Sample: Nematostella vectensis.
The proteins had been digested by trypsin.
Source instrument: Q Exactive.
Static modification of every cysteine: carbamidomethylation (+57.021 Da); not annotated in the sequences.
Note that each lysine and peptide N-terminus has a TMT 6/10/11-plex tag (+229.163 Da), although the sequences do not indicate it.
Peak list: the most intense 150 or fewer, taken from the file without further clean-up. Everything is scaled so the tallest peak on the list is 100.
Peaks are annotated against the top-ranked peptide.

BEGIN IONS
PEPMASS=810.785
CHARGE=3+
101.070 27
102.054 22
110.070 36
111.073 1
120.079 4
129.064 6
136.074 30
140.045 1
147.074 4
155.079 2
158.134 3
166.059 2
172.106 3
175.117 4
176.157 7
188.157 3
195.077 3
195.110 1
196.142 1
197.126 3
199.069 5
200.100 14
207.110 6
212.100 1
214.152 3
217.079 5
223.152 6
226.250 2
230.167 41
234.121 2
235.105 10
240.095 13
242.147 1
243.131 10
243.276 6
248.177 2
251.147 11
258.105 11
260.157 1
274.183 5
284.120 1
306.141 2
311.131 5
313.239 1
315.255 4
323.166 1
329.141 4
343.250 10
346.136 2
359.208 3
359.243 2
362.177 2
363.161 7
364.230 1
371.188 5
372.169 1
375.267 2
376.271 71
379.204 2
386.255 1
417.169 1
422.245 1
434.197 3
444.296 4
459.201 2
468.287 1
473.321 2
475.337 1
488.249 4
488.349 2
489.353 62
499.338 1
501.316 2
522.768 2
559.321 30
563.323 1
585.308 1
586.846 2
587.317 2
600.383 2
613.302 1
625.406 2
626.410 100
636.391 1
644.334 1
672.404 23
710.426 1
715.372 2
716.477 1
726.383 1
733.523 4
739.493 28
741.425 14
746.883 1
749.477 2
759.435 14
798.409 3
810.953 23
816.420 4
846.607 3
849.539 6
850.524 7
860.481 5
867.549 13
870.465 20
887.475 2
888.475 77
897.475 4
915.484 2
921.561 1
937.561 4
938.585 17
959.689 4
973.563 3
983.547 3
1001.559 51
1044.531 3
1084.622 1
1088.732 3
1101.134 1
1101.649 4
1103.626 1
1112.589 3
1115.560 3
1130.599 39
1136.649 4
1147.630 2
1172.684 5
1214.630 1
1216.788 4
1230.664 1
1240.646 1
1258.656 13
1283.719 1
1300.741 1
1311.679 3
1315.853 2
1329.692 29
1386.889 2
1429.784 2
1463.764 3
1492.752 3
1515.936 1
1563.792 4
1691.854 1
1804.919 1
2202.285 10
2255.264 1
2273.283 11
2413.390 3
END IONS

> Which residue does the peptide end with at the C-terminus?
Lysine (K).

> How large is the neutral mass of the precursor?
First m/z − 1.00728, then × 3: 2429.333 Da.

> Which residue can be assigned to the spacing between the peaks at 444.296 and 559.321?
The observed gap, 115.025, agrees with the residue mass of aspartate (D), 115.027.

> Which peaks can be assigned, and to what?
101.070 is imm Q | 102.054 is imm E | 110.070 is imm H | 111.073 is imm H isotope | 136.074 is imm Y | 172.106 is int(QA-28) | 199.069 is int(TD-18) | 200.100 is int(QA) | 207.110 is int(AY-28) | 214.152 is int(QI-28) | 217.079 is int(TD) | 223.152 is int(IH-28) | 230.167 is cleaved tag | 235.105 is int(AY) | 240.095 is int(EQ-18) | 242.147 is int(QI) | 243.131 is int(EI) | 251.147 is int(IH) | 258.105 is int(EQ) | 306.141 is int(AYA) | 311.131 is int(EQA-18) | 315.255 is a(1) | 329.141 is int(EQA) | 343.250 is b(1) | 359.243 is y(1)-17 | 363.161 is int(QAY) | 364.230 is int(IHL) | 371.188 is int(IEQ) | 372.169 is int(EIE) | 376.271 is y(1) | 379.204 is int(QIH) | 434.197 is int(QAYA) | 444.296 is b(2) | 459.201 is int(SEIE) | 489.353 is y(2) | 559.321 is b(3) | 586.846 is y(8)^2+ | 626.410 is y(3) | 672.404 is b(4) | 739.493 is y(4) | 741.425 is b(5)-18 | 759.435 is b(5) | 850.524 is y(5)-17 | 860.481 is a(6) | 867.549 is y(5) | 870.465 is b(6)-18 | 888.475 is b(6) | 921.561 is y(6)-17 | 938.585 is y(6) | 973.563 is a(7) | 983.547 is b(7)-18 | 1001.559 is b(7) | 1084.622 is y(7)-17 | 1101.649 is y(7) | 1112.589 is b(8)-18 | 1130.599 is b(8) | 1172.684 is y(8) | 1230.664 is a(9) | 1240.646 is b(9)-18 | 1258.656 is b(9) | 1283.719 is y(9)-17 | 1300.741 is y(9) | 1311.679 is b(10)-18 | 1329.692 is b(10) | 1429.784 is y(10) | 1492.752 is b(11) | 1563.792 is b(12) | 1691.854 is b(13) | 1804.919 is b(14)

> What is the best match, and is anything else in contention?
LTDISEIEQAYAQIHLK
Confidence in the match: 99%

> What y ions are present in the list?
y1, y2, y3, y4, y5, y6, y7, y8, y9 and y10.

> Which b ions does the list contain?
b1, b2, b3, b4, b5, b6, b7, b8, b9, b10, b11, b12, b13 and b14.

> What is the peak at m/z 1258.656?
Ion b(9) is the peak at m/z 1258.656: the first 9 residues (LTDISEIEQ), charge 1+.

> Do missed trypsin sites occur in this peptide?
None present.